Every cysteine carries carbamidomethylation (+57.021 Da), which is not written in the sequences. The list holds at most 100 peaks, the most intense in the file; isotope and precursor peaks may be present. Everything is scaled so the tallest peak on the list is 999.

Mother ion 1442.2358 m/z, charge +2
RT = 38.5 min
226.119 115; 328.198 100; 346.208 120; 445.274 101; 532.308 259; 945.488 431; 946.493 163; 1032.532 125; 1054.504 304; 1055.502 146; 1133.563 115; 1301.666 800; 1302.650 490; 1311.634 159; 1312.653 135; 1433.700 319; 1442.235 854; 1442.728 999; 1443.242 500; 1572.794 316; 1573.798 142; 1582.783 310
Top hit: KQEGPATQVDSAVGTLPATSPQSTSVQAK
ID confidence: 90%
Modified residues: none
Formula: C121H203N35O46
Calculated mass: 2882.4621 Da
Backbone bonds with an ion: 9 of 28
From protein: Isoform 6 of Treacle protein (TCOF1, Q13428-6)
Location: 1054-1082
Order taken from the database: K1-D10, S11-V13, G14-L16, P17-A18, P21-T24, Q27-K29
Annotation:
y3: 346.208
y4: 445.274
y5: 532.308
y9: 945.488
y10: 1032.532
y11: 1133.563
y13: 1301.666
y16: 1572.794
b10: 1054.504
b13: 1311.634
b16: 1582.783
parent-NH3++: 1433.700
y9 M+1: 946.493
b10 M+1: 1055.502
y16 M+1: 1573.798

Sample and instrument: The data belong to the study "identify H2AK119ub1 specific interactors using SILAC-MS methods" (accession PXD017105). The specimen is from Homo sapiens. SILAC-labelled 293T nuclear extract; pull-down with biotinylated H2A or H2AK119ub1 mononucleosomes on streptavidin beads; light and heavy eluates combined, in-gel digested; nano-LC-MS/MS on Easy nLC 1000 with Q Exactive. Experimental condition: strain: HEK293T; material: nuclear extract pull-down; extract: mononucleosome pull-down, in-gel digest; bait: H2AK119ub1 mononucleosome and unmodified H2A mononucleosome mixed. Protease: trypsin. Measured on Q Exactive (HCD).